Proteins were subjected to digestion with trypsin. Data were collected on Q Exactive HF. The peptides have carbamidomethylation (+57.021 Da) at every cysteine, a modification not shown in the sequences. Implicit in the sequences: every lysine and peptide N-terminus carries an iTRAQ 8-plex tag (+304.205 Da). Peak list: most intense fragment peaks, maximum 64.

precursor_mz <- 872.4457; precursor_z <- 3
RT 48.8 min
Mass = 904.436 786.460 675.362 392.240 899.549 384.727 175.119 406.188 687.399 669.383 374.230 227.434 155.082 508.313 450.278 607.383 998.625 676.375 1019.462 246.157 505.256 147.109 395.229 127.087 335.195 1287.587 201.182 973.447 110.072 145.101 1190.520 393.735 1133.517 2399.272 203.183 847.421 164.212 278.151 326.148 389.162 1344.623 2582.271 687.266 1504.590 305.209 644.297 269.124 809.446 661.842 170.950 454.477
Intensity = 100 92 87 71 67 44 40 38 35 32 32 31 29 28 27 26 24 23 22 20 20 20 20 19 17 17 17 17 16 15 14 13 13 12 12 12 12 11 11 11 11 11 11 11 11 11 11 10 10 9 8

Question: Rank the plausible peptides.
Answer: SPPTVLVICGPGNN[Deamidated]GGDGLVCAR
Match probability: 99%

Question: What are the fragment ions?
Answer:
GP-CO internal	127.087
GP internal	155.082
y1	175.119
y2	246.157
PGN internal	269.124
GPGN internal	326.148
y3-NH3	389.162
b1	392.240
PPTV internal	395.229
y3	406.188
y4	505.256
PPTVL internal	508.313
PPTVLV internal	607.383
y13++	644.297
b4-H2O	669.383
y6	675.362
b4	687.399
b5	786.460
y8	847.421
b6	899.549
y9	904.436
b7	998.625
y10	1019.462
y11	1133.517
y12	1190.520
y13	1287.587

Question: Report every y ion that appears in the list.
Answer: y1, y2, y3, y4, y6, y8, y9, y10, y11, y12 and y13.